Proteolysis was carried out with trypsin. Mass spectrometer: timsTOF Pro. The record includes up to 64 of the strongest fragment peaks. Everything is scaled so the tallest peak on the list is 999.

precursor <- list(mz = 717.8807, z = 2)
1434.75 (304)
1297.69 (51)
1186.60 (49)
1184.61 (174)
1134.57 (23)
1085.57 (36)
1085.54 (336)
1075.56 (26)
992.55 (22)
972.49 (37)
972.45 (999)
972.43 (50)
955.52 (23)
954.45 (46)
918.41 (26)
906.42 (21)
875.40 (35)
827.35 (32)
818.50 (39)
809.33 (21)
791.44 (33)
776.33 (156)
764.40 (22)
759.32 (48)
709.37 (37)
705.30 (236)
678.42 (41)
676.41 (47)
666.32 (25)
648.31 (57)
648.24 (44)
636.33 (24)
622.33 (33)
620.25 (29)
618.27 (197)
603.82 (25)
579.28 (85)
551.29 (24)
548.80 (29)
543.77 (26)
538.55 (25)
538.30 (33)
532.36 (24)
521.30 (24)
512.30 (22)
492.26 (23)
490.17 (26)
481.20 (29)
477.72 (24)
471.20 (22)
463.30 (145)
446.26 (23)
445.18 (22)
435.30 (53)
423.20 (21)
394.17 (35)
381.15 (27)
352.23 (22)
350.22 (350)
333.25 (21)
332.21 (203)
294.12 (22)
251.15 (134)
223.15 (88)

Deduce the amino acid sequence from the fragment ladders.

The precursor at m/z 717.8807 with charge 2+ has a neutral mass of 1433.747 Da.

Beginning at water plus a proton (19.018), read the y ions from the C-terminus:
y? 394.17: +375.15 = a gap, not read here
y? 481.20: +87.03 = S
y? 618.27: +137.07 = H
y? 705.30: +87.03 = S
y? 776.33: +71.03 = A
y? 875.40: +99.07 = V
y? 972.45: +97.05 = P
y? 1085.54: +113.09 = L/I
y? 1184.61: +99.07 = V
y? 1297.69: +113.08 = L/I
Interval from the last y ion to the full peptide (MH+): 137.06 = H

For the b series, read from the N-terminus and start from a proton (1.007):
b2 251.15: +250.14 = a gap that may be H + L/I (this step gives no order)
b3 350.22: +99.07 = V
b4 463.30: +113.08 = L/I

These singly charged ions give only part of the sequence: HLVLPVASHS{375.15}. Mass does not tell L from I, so L stands for either.

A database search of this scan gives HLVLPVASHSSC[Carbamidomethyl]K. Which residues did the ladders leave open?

375.15 Da is SC[Carbamidomethyl]K, whose residues add up to 375.158.
Its calculated mass is 1433.745 Da, and the precursor gives 1433.747.

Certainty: 0.99
Peak annotations:
972.45 y9
350.22 b3
1085.54 y10
1434.75 prec
705.30 y6
332.21 b3-18
618.27 y5
1184.61 y11
776.33 y7
463.30 b4
251.15 b2
223.15 a2
579.28 PVASHS internal
435.30 a4
1297.69 y12
954.45 y9-18
709.37 prec-17^2
875.40 y8
394.17 y3
481.20 y4
477.72 y9-18^2
521.30 b10^2
492.26 PVASH internal
512.30 b10-18^2